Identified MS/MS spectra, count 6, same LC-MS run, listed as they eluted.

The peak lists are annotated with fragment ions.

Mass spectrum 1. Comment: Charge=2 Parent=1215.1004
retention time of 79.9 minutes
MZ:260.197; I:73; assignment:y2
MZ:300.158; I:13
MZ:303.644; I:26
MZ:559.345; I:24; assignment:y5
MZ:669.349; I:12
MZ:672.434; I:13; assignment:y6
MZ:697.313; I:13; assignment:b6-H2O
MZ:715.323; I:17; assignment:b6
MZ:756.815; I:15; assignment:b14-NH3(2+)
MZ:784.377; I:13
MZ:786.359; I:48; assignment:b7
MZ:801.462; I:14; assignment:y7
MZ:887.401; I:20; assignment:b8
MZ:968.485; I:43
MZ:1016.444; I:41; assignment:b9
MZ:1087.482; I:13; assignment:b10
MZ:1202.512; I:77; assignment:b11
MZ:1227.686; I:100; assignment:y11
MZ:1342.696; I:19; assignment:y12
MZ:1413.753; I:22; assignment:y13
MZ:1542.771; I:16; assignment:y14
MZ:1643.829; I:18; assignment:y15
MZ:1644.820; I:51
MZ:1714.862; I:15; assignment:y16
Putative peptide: KQEEEAATEADPTEVELLADIK
Match confidence: 90%
Formula: C103H169N25O42
Explained intensity: 78%
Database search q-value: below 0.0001
Taxon: Streptococcus mutans
Observed mass: 2428.186 Da
Residues whose order the peaks leave open: K1-A6, P12-V15, L18-D20, I21-K22

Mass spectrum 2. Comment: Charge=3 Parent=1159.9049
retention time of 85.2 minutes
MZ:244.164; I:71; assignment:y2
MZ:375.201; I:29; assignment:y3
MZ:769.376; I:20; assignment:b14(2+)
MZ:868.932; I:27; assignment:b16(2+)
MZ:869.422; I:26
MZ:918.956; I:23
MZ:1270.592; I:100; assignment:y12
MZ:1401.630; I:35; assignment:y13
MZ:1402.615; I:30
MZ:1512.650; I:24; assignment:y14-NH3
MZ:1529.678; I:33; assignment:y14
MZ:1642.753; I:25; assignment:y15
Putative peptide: TVQNSDTVKNHELAQAVIQMGSSSDYTVVMPK
Match confidence: 90%
Formula: C147H241N41O52S2
Explained intensity: 82%
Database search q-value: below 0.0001
Taxon: Streptococcus mutans
Observed mass: 3476.693 Da
Residues whose order the peaks leave open: T1-A14, Q15-A16, G21-V29, P31-K32

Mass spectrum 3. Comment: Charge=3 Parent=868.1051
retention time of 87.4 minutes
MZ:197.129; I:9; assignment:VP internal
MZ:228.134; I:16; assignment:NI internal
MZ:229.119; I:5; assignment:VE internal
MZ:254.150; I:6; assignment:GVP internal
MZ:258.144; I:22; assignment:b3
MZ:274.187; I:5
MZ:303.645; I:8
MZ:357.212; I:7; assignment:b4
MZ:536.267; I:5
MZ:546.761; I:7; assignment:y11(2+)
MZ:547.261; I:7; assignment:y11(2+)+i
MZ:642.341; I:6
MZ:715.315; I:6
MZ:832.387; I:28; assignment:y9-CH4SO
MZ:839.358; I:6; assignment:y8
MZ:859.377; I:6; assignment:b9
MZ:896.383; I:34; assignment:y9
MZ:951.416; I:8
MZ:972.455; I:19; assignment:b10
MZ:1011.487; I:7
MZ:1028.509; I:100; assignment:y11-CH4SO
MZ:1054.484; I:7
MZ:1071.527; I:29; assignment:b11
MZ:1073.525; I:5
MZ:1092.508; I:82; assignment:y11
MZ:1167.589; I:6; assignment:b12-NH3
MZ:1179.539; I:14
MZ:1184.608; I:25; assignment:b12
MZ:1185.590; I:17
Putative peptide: SGLVESGDNIVIVAGVPVGSGGTNTM(ox)R
Match confidence: 90%
Formula: C108H184N32O40S
Explained intensity: 83%
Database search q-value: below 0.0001
Taxon: Streptococcus mutans
Observed mass: 2601.293 Da
Residues whose order the peaks leave open: S1-L3, E5-N9, V13-V16, P17-V18, S20-R27

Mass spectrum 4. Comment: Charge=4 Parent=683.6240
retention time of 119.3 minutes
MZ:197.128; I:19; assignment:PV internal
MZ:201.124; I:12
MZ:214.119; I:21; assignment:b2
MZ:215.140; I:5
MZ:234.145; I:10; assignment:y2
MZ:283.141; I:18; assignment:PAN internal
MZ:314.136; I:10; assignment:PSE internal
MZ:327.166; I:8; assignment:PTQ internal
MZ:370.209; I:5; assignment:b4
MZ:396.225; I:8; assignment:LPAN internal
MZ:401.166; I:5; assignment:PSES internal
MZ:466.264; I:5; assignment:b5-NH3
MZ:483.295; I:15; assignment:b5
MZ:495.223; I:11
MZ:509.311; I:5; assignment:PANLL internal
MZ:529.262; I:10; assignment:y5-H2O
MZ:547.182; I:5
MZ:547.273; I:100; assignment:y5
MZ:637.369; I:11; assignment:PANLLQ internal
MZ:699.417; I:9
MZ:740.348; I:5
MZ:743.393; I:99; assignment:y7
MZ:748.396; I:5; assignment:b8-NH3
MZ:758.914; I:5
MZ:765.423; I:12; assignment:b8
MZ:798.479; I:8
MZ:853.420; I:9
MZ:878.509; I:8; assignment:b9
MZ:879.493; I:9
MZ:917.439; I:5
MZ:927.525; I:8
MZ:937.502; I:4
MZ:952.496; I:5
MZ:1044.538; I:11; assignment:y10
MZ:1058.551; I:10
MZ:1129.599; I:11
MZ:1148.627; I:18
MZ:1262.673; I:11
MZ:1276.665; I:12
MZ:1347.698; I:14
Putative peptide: VNVGLPANLLQIEPTQGMIPVPSESK
Match confidence: 90%
Formula: C121H203N31O38S
Explained intensity: 69%
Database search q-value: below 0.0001
Taxon: Streptococcus mutans
Observed mass: 2730.467 Da
Residues whose order the peaks leave open: V1-N2, V3-G4, P6-N8, L10-Q16, G17-I19, P20-V21, P22-E24, S25-K26
Apparently also in the isolation window: TVFENIAFAMEVIGEKPR (3+), giving b2 201.124, y6 699.417, y7 798.479, y8 927.525, y10 1129.599, y11 1276.665

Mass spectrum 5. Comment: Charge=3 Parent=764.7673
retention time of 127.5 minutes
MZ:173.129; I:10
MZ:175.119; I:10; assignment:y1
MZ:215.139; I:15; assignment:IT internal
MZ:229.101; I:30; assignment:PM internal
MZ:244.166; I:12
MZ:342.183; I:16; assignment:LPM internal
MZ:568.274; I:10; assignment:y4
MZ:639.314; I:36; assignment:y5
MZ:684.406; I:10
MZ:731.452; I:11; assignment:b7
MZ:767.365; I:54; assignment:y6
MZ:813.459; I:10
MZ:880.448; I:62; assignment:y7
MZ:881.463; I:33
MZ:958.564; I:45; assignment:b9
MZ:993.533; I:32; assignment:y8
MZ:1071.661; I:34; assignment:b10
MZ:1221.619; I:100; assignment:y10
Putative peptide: KFAIITGLNLPMLIQAYTER
Match confidence: 90%
Formula: C106H174N26O28S
Explained intensity: 86%
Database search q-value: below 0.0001
Taxon: Streptococcus mutans
Observed mass: 2291.280 Da
Residues whose order the peaks leave open: K1-G7, L8-N9, P11-M12, Y17-E19

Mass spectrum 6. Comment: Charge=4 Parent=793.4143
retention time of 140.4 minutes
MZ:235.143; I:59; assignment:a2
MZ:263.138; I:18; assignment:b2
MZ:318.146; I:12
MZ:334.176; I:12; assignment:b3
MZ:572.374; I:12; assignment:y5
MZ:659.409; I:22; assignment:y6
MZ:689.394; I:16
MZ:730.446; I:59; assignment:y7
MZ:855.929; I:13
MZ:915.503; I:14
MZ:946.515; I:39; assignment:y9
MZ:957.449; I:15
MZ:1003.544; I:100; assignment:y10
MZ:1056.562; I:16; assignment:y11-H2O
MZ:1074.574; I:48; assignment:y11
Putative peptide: VYATYTQEQVDKIVAAMALAGSEASLQLAK via the M+1 peak
Match confidence: 90%
Formula: C140H229N35O46S
Explained intensity: 85%
Observed mass: 3169.628 Da (M+1 peak)
Residues whose order the peaks leave open: V1-Y2, T4-L19, S22-E23, L26-K30

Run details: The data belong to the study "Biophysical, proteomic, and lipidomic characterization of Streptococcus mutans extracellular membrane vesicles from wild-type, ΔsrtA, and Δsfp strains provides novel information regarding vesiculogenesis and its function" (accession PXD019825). Source organism: Streptococcus mutans serotype C. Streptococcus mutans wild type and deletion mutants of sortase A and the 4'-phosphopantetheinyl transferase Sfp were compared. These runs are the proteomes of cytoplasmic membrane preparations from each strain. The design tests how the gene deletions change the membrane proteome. Sample details: material: cytoplasmic membrane; medium: Terleckyj defined medium; genotype: srtA deletion. Protease for the digest: trypsin. Spectrometer: Q Exactive HF.